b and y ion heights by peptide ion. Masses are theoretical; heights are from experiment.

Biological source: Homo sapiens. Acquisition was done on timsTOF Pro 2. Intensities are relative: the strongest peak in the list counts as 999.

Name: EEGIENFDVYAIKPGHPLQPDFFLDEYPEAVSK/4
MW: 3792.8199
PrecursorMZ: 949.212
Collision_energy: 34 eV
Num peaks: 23
259.092 367 b2
315.676 388 y6 2+
397.208 879 y7 2+
429.198 176 b4
461.729 626 y8 2+
533.293 78 y5
558.241 257 b5
575.785 432 y10 2+
630.346 486 y6
649.319 483 y11 2+
672.284 188 b6
793.409 438 y7
922.452 98 y8
948.960 510 b17 2+
949.465 999 y16 2+
1005.502 310 b18 2+
1037.479 411 y9
1069.531 224 b19 2+
1143.557 507 y20 2+
1150.563 242 y10
1175.571 248 b21 2+
1267.548 191 b11
1299.666 250 y23 2+

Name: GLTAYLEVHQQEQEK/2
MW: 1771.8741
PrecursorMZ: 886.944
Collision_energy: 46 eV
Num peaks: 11
343.198 621 b4
404.214 442 y3
506.261 403 b5
619.345 442 b6
661.315 737 y5
789.374 346 y6
926.433 320 y7
1025.501 999 y8
1112.573 147 b10
1154.544 416 y9
1267.628 397 y10

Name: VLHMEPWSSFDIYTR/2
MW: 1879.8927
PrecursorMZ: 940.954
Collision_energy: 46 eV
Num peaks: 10
350.219 312 b3
481.259 999 b4
552.314 476 y4
610.302 681 b5
707.354 522 b6
893.434 420 b7
901.441 400 y7
988.473 374 y8
1271.605 384 y10
1400.648 154 y11

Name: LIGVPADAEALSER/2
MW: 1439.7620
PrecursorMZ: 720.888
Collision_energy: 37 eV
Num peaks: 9
284.197 540 b3
383.265 360 b4
575.315 250 y5
704.357 708 y6
775.394 291 y7
890.421 418 y8
961.458 270 y9
1058.511 811 y10
1214.601 999 y12

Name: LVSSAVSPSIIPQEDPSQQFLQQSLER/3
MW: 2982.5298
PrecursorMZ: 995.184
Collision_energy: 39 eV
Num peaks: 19
458.261 128 b5
504.278 646 y4
557.329 578 b6
632.336 316 y5
644.361 220 b7
730.878 353 y12 2+
760.395 330 y6
788.392 573 y13 2+
873.479 220 y7
965.469 999 y16 2+
1020.547 339 y8
1022.011 408 y17 2+
1054.614 770 b11
1122.069 513 y19 2+
1148.606 202 y9
1170.595 481 y20 2+
1435.730 564 y26 2+
1460.749 87 y12
1523.795 261 b15